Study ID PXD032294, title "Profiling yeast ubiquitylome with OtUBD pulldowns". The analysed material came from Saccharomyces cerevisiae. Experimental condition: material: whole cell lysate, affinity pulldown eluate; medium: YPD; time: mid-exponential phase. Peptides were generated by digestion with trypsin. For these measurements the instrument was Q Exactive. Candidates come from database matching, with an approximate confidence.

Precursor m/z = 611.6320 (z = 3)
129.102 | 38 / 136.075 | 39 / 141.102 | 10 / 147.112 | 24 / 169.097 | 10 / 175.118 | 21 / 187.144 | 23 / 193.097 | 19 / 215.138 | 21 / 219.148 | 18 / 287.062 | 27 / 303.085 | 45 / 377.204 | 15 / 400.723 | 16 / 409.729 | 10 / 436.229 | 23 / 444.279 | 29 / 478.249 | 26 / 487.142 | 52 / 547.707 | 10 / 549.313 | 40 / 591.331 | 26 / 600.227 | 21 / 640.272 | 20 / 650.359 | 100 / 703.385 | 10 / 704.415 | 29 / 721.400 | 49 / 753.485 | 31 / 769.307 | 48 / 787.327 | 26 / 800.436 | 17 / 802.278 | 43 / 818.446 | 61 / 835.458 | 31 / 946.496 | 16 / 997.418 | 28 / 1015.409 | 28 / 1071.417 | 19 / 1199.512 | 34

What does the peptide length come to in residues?
Length: 15 residues.

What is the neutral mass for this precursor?
Neutral mass = 3 × (m/z − 1.00728) = 1831.874 Da.

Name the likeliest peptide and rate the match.
  ELYHDEIDPATLNFR | confident, 99%

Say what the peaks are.
136.075 → immonium Y
141.102 → internal-PA-CO
169.097 → internal-PA
175.118 → y1
215.138 → a2
400.723 → y7-H2O^2
409.729 → y7^2
436.229 → y3
549.313 → y4
640.272 → b5-H2O
650.359 → y5
703.385 → y6-H2O
721.400 → y6
769.307 → b6-H2O
787.327 → b6
800.436 → y7-H2O
818.446 → y7
997.418 → b8-H2O

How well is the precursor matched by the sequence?
Theory gives m/z 611.6320; the error is then +0.1 ppm.

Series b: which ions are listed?
b6.

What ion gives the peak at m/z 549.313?
What appears at m/z 549.313 is y4, namely the last 4 residues (LNFR), charge 1+.